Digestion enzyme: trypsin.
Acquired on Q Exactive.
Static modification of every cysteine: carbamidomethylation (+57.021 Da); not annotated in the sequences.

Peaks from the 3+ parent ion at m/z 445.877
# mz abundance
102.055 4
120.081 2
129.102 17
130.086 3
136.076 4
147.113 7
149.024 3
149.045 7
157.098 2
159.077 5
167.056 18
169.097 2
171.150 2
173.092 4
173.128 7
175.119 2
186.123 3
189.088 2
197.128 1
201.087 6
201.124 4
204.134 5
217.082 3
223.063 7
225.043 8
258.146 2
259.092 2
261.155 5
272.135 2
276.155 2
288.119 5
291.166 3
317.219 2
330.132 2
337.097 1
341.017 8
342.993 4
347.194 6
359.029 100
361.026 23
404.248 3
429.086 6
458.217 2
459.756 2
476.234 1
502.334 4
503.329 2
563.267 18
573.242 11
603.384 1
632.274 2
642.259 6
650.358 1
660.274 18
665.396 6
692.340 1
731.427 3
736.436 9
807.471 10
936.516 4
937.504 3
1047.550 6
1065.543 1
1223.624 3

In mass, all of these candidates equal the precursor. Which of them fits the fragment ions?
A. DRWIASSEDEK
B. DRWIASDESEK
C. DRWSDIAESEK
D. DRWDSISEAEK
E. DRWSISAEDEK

Answer: D, DRWDSISEAEK. Per candidate, the matched b and y ions number 4 for A, 4 for B, 6 for C, 9 for D and 4 for E.

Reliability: 0.99
Peak annotations: 147.11 -> y1, 276.16 -> y2, 347.19 -> y3, 476.23 -> y4, 563.27 -> y5, 272.14 -> b2, 458.22 -> b3, 573.24 -> b4, 660.27 -> b5, 129.10 -> y1-H2O, 130.09 -> y1-NH3, 258.15 -> y2-H2O, 642.26 -> b5-H2O, 102.06 -> imm. E